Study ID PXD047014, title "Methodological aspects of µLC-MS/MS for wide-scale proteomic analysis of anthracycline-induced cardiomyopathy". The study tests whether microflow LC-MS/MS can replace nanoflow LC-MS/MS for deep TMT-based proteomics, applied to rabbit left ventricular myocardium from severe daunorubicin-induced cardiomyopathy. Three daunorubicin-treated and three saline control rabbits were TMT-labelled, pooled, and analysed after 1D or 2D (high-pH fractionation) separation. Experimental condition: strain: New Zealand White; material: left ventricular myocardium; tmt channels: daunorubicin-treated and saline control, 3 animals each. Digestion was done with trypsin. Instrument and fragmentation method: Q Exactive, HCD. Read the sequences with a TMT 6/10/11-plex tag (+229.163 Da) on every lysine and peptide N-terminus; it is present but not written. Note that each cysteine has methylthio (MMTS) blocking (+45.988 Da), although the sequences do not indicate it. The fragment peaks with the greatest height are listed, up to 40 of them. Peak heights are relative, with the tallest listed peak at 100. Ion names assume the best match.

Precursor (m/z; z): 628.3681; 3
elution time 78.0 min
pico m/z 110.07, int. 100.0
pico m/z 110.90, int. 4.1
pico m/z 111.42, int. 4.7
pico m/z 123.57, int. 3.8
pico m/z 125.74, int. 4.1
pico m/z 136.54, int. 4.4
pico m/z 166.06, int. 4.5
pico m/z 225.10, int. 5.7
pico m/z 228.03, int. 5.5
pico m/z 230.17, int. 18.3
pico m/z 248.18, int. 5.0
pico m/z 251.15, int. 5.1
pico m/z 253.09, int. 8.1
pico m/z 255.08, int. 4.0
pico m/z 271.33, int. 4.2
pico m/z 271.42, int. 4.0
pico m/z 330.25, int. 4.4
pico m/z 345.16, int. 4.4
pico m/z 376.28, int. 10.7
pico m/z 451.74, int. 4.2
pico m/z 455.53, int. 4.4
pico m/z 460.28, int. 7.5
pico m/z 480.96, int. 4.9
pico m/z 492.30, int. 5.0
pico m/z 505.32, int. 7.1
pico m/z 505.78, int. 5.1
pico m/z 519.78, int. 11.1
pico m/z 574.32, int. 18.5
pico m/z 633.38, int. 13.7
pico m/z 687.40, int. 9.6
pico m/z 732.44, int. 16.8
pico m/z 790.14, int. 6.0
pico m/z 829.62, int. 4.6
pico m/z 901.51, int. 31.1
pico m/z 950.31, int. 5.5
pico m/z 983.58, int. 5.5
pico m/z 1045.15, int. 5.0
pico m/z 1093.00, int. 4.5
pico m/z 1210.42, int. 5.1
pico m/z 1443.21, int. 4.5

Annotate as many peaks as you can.
110.07 immonium H, 225.10 internal-DH-28, 230.17 intact tag, 251.15 internal-HL, 253.09 internal-DH, 376.28 y1, 460.28 b2, 505.32 y2, 519.78 b7^2+, 574.32 b3, 633.38 y3, 687.40 b4, 732.44 y4, 901.51 b6

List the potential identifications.
MVNLVDHLVQEK
Confidence in the match: 99%

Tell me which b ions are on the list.
b2, b3, b4, b6 and b7.

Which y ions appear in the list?
y1, y2, y3 and y4.

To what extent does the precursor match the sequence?
The error is +3.9 ppm relative to the theoretical m/z of 628.3657.

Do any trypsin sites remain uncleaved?
There are none.